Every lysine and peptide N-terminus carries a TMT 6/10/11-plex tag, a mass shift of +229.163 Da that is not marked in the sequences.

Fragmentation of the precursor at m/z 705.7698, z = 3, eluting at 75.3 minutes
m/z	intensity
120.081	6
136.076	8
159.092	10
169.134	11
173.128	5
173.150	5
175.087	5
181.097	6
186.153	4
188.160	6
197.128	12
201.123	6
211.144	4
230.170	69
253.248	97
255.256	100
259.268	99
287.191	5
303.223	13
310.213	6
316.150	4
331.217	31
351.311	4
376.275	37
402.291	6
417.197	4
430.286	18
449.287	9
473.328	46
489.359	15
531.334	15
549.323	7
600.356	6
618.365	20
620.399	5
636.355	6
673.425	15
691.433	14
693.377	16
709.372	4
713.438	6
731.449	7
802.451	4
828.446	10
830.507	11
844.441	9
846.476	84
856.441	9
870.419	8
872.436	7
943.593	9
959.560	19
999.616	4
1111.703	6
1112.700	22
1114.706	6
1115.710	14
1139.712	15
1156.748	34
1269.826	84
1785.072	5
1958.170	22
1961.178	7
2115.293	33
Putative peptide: TVTSLDLPVLRW[+15.9949]LK
P(correct): 0.90
Lower-ranked matches: none close
Modifications: oxidation on W12
Chemical formula: C93[13C]8H169N21[15N]2O25
Error: +0.3 ppm
Share of listed intensity explained: 49%
Backbone bonds with an ion: 10 of 13
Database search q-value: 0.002
Neutral mass: 2114.288 Da
Peak assignments: 846.48 (b6), 1269.83 (y8), 230.17 (cleaved tag), 376.28 (y1), 1156.75 (y7), 2115.29 (precursor), 331.22 (b1), 618.37 (b4), 959.56 (b7), 430.29 (b2), 531.33 (b3), 489.36 (y2), 1139.71 (y7-NH3), 673.43 (y3-H2O), 691.43 (y3), 303.22 (a1), 830.51 (y4-NH3), 159.09 (imm. W), 943.59 (y5-NH3), 731.45 (b5), 600.36 (b4-H2O), 713.44 (b5-H2O), 310.21 (internal LPV), 402.29 (a2), 1785.07 (y13), 316.15 (internal SLD), 417.20 (internal TSLD)

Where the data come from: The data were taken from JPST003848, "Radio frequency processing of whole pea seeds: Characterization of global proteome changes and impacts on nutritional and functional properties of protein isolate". The sample analysed here came from Lathyrus oleraceus subsp. oleraceus. Experimental condition: material: seed protein isolate. Protease: trypsin. MS/MS acquired on Q Exactive.